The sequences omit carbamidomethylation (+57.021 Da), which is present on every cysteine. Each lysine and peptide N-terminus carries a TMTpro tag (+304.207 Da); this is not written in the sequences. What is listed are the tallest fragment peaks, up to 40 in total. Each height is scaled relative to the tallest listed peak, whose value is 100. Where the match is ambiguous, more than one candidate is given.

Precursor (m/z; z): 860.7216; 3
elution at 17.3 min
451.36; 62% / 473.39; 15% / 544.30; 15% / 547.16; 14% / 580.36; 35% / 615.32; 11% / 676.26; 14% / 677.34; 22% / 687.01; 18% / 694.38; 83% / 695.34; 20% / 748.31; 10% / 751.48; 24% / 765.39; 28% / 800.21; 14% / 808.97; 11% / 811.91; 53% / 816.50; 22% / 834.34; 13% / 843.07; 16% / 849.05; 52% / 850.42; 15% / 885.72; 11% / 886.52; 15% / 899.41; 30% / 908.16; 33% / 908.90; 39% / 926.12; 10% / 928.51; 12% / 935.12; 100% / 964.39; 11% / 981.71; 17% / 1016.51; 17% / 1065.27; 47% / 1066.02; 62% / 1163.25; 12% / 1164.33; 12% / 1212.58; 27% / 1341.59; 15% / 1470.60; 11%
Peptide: PAAADS[Phospho]EGEEEEDTANEK, 0.99
Modifications: phosphorylation on S6 | Theoretical neutral mass: 2579.1409 Da | Share of listed intensity explained: 70% | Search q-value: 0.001 | Organism: Mus musculus | Neutral mass: 2579.143 Da | Order not shown by the fragments: P1-A2, S6-E9, D13-T14
Matched peaks: {"y1": 451.36, "y2": 580.36, "y3": 694.38, "y4": 765.39, "y6": 981.71, "y13++": 926.12, "b2": 473.39, "b3": 544.30, "b4": 615.32, "b9": 1212.58, "b10": 1341.59, "b11": 1470.60, "b12++": 800.21, "b14++": 908.16, "b17++": 1065.27, "y3-NH3": 677.34, "b7-H3PO4": 928.51, "b11-H3PO4++": 687.01, "b12-H3PO4++": 751.48, "b13-H3PO4++": 808.97, "b13-H2O++": 849.05, "b14-H2O++": 899.41, "b15-H2O++": 935.12, "b17-H3PO4++": 1016.51, "y3 13C": 695.34}

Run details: Source organism: Mus musculus. The proteins underwent Lys-C digestion. For these spectra the fragmentation method was CID. Fragment m/z values are accurate only to about 0.5.